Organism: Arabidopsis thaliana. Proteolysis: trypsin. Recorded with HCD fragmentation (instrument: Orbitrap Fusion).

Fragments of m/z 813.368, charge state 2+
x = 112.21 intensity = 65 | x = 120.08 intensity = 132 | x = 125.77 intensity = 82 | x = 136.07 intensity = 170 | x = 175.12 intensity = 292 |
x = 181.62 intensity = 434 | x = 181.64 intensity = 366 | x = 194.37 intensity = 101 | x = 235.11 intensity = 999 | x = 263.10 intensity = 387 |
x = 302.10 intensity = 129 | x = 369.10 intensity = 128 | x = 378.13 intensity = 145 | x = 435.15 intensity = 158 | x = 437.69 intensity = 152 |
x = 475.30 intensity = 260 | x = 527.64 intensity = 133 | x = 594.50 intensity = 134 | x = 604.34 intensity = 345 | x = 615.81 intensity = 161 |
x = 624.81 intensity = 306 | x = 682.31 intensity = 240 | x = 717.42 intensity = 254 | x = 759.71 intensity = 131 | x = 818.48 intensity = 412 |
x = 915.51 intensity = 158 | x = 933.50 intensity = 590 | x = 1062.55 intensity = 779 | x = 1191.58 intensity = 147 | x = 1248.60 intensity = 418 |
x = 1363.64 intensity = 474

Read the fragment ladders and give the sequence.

Precursor: m/z 813.368; charge: 2+; neutral mass: 1624.721 Da.

The y series is read from the C-terminus and starts from water plus a proton (19.018):
y1 175.12: +156.10 = R
y ion 475.30: +300.18 = an unread stretch
y ion 604.34: +129.04 = E
y ion 717.42: +113.08 = L/I
y ion 818.48: +101.06 = T
y ion 933.50: +115.02 = D
y ion 1062.55: +129.05 = E
y ion 1191.58: +129.03 = E
y ion 1248.60: +57.02 = G
y ion 1363.64: +115.04 = D
Going from the last y ion to the whole peptide (MH+): 262.09 = tentatively D + F, or M + M, order unknown

b ions, from the N-terminus, starting at a proton (1.007):
b2 263.10: +262.09 = tentatively D + F, or M + M, order unknown
b3 378.13: +115.03 = D
b4 435.15: +57.02 = G

These singly charged ions give only part of the sequence: <262.09>DGEEDTLE<300.18>R. Any L could be I.

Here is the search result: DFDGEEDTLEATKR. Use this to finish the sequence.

262.09 Da is DF, whose residues add up to 262.095.
300.18 Da is ATK, whose residues add up to 300.180.
Total: 1624.722 Da calculated, 1624.721 Da from the precursor.

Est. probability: 99%
Peak annotations: y(1) (175.12), y(4) (475.30), y(5) (604.34), y(6) (717.42), y(7) (818.48), y(8) (933.50), y(9) (1062.55), y(10) (1191.58), y(11) (1248.60), y(11) 2+ (624.81), y(12) (1363.64), y(12) 2+ (682.31), b(2) (263.10), b(3) (378.13), b(4) (435.15), y(11)-H2O 2+ (615.81), a(2) (235.11), int. DGE (302.10), immonium F (120.08)